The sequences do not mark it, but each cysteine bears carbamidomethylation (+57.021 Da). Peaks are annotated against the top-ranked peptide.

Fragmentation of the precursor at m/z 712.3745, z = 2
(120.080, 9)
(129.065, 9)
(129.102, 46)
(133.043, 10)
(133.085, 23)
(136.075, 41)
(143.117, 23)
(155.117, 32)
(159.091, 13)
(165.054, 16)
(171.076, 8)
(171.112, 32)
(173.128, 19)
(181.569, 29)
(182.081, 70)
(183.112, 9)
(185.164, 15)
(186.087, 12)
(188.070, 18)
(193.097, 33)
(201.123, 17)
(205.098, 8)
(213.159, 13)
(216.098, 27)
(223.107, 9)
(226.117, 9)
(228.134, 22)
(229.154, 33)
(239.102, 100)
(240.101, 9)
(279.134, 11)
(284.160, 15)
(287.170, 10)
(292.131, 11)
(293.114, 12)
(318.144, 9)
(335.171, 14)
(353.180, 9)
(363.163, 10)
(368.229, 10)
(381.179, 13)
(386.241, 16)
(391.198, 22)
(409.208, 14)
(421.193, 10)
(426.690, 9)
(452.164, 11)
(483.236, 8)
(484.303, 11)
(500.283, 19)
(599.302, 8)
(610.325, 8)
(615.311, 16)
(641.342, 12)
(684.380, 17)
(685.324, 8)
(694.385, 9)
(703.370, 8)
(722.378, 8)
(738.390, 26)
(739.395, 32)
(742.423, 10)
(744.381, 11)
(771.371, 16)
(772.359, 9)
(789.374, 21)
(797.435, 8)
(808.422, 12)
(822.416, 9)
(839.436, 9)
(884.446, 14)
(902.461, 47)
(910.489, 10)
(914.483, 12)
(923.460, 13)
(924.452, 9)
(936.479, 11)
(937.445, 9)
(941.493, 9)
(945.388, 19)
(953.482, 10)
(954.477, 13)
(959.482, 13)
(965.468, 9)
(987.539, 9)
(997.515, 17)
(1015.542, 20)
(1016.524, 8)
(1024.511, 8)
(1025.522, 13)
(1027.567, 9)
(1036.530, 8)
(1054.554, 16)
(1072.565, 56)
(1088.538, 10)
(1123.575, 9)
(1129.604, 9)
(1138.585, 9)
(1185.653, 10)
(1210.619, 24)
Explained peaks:
182.081 y1 +Y
239.102 y2 +G
409.208 y4 +GL
287.170 b3 +SAK
386.241 b4 +V
500.283 b5 +N
615.311 b6 +N(deam)
789.374 b8 +SS
902.461 b9 +L
1015.542 b10 +I
1072.565 b11 +G
1185.653 b12 +L
391.198 y4-H2O
368.229 b4-H2O
685.324 b7-NH3
771.371 b8-H2O
884.446 b9-H2O
1054.554 b11-H2O
703.370 parent-H2O++
228.134 int. GLG
136.075 imm(Y)
Proposed sequence: SAKVNN(deam)SSLIGLGY, probability 0.95
PTMs: deamidation on N6
Monoisotopic mass: 1422.7355 Da
Error: -0.7 ppm
Share of listed intensity explained: 34%
Backbone bonds with an ion: 10 of 13
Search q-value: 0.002
From protein: Non-selective voltage-gated ion channel VDAC1 (VDAC1, P21796)
Location: 234-247
Species: Homo sapiens
Precursor neutral mass: 1422.734 Da
Order taken from the database: S1-K3

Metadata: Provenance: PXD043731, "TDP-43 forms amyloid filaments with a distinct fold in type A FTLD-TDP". Sample origin: Homo sapiens. Proteolysis was carried out with chymotrypsin. For these measurements the instrument was Orbitrap Eclipse and fragmentation was done by HCD.